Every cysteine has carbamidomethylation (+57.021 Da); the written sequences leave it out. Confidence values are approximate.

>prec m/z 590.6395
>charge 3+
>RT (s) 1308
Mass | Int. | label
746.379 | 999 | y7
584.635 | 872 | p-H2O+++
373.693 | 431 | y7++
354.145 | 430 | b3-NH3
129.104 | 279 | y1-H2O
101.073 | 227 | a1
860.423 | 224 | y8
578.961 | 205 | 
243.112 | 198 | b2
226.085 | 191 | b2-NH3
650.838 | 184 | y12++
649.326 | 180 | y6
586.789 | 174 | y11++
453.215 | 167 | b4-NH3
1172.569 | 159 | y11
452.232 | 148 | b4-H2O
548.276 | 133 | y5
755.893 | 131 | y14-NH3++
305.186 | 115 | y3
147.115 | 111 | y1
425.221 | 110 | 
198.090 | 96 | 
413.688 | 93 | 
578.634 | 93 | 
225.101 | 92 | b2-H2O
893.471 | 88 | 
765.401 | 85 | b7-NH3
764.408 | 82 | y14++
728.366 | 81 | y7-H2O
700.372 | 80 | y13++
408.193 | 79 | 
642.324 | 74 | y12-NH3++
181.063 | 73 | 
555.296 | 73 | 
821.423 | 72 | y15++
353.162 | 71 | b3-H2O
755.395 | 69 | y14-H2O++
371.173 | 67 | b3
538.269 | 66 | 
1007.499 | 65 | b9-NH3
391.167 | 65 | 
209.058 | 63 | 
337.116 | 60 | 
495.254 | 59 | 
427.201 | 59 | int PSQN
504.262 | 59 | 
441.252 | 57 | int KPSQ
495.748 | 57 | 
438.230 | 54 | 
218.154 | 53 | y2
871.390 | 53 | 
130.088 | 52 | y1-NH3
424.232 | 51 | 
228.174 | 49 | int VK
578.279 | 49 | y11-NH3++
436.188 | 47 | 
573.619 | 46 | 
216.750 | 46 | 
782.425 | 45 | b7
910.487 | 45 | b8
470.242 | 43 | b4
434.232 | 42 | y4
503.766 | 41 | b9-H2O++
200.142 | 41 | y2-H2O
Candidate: QNQVKPSQNPTNESAK
Confidence in the match: almost certain
Chemical formula: C72H120N24O28; Theoretical neutral mass: 1768.8704 Da; Matched intensity: 81%; Backbone bonds with an ion: 14 of 15; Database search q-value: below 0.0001; Order not fixed by the main ion series: P6-S7

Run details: Experimental condition: material: bacterial cells; medium: meat simulation medium; time: exponential growth phase. Peptides were generated by digestion with trypsin. Instrument used: Q Exactive HF-X. Fragmentation used: HCD.